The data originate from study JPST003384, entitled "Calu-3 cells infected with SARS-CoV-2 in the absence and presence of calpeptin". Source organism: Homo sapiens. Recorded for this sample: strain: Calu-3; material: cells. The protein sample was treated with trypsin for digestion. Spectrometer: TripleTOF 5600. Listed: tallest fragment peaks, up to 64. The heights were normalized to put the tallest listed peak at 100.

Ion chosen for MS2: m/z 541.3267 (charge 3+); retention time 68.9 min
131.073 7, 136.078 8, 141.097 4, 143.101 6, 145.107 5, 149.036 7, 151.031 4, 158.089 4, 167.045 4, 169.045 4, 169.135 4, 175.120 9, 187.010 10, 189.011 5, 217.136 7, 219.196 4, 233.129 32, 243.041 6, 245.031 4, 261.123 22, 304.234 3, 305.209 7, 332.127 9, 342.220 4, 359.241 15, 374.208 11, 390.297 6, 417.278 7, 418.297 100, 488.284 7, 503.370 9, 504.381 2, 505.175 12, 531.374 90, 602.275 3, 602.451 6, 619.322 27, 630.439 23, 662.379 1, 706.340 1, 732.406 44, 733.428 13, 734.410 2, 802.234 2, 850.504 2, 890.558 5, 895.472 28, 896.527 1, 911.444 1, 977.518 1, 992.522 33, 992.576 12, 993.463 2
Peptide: [iTRAQ8plex]-LLVPYLMEAIR 99%
Chemical formula: C69[13C]7H128N17[15N]O18S
Monoisotopic mass: 1620.9580 Da
Error: +0.2 ppm
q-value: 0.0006
Protein match: Hydroxyacyl-coenzyme A dehydrogenase, mitochondrial (HADH, Q16836)
Organism: Homo sapiens
Precursor neutral mass: 1620.958 Da
Residues whose order the peaks leave open: A9-I10
Fragment annotation: 136.078: imm. Y, 158.089: y1-NH3+, 175.120: y1+, 233.129: int(PY-CO), 261.123: int(PY), 332.127: int(MEA), 342.220: y3-NH3+, 359.241: y3+, 374.208: int(PYL), 390.297: a1+, 418.297: b1+, 488.284: y4+, 531.374: b2+, 602.451: a3+, 619.322: y5+, 630.439: b3+, 732.406: y6+, 890.558: b5+, 895.472: y7+, 992.522: y8+